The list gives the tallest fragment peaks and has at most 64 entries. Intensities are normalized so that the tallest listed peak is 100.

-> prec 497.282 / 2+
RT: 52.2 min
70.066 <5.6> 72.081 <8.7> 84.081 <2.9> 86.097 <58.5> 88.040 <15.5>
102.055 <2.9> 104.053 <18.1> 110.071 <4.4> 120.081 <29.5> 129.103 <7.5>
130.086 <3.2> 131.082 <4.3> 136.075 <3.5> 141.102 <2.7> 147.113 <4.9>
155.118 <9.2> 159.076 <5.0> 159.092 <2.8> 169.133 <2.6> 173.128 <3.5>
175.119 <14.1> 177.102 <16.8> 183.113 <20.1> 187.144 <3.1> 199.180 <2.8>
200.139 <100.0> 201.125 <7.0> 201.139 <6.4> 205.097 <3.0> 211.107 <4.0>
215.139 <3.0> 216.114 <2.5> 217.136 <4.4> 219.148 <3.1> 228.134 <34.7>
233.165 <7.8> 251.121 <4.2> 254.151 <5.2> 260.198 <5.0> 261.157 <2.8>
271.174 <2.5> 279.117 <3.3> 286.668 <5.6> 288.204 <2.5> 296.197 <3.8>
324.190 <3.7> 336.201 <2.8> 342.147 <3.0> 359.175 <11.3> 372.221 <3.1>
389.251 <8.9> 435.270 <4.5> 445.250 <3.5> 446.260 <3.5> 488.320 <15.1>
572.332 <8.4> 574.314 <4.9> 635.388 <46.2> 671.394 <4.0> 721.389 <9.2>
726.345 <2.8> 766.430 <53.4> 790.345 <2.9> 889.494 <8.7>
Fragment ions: 175.119 (y1 +R) | 288.204 (y2 +L) | 389.251 (y3 +T) | 488.320 (y4 +V) | 635.388 (y5 +F) | 766.430 (y6 +M) | 228.134 (b2 +NL) | 359.175 (b3 +M) | 271.174 (y2-17) | 372.221 (y3-17) | 211.107 (b2-17) | 342.147 (b3-17) | 200.139 (a2) | 173.128 (internal VT-28) | 183.113 (internal VT-18) | 187.144 (internal TL-28) | 201.125 (internal VT) | 215.139 (internal TL) | 251.121 (internal MF-28) | 279.117 (internal MF) | 72.081 (immonium V) | 86.097 (immonium L/I) | 104.053 (immonium M) | 120.081 (immonium F)
Top candidate: NLMFVTLR
Confidence in the match: near certain, 99%
Lower-ranked matches: none found
Calculated mass: 992.5477 Da | Intensity explained: 69% | Protein match: Asparagine--tRNA ligase, cytoplasmic (PSYICH_LOCUS12245, A0A9P0D5D8) | Protein positions: 146-153 | Species: Psylliodes chrysocephalus | Observed mass: 992.549 Da | Order not shown by the fragments: N1-L2

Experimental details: Derived from Psylliodes chrysocephalus. Sample conditions: material: whole body, adult females (pool of 4). Proteolysis: trypsin. MS instrument: Q Exactive | fragmentation: HCD.